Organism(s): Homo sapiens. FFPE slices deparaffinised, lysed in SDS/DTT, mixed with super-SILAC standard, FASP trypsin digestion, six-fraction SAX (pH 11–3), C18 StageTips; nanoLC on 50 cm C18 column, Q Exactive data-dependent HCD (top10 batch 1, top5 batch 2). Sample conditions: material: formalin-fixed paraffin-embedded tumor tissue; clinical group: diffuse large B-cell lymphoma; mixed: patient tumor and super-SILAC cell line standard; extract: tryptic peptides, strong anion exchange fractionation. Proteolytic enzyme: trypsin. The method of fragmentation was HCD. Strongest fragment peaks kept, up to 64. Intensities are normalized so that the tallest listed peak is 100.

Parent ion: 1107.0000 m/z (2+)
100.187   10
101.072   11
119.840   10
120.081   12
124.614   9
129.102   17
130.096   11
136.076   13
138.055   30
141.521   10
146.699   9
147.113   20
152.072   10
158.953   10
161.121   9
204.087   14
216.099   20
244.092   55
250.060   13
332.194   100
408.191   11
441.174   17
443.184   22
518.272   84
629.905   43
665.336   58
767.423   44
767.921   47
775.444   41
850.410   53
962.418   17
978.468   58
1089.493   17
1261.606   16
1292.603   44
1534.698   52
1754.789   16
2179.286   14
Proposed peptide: N[+0.9840]QSQGYNQWQQGQFWGQK
Assignment confidence: fair
Lower-ranked matches: NQ[+0.9840]SQGYNQWQQGQFWGQK - speculative
The site of the modification is ambiguous.
Protein's organism: Homo sapiens
Precursor neutral mass: 2211.985 Da
Fragment annotation (top candidate): 101.072 is Imm-Q; 120.081 is Imm-F; 129.102 is y1-18; 136.076 is Imm-Y; 147.113 is y1; 216.099 is a2; 244.092 is b2; 332.194 is y3; 441.174 is b4-18; 518.272 is y4; 665.336 is y5; 850.410 is y7; 978.468 is y8; 1089.493 is y9-17; 1292.603 is y10; 1534.698 is y12; 1754.789 is y14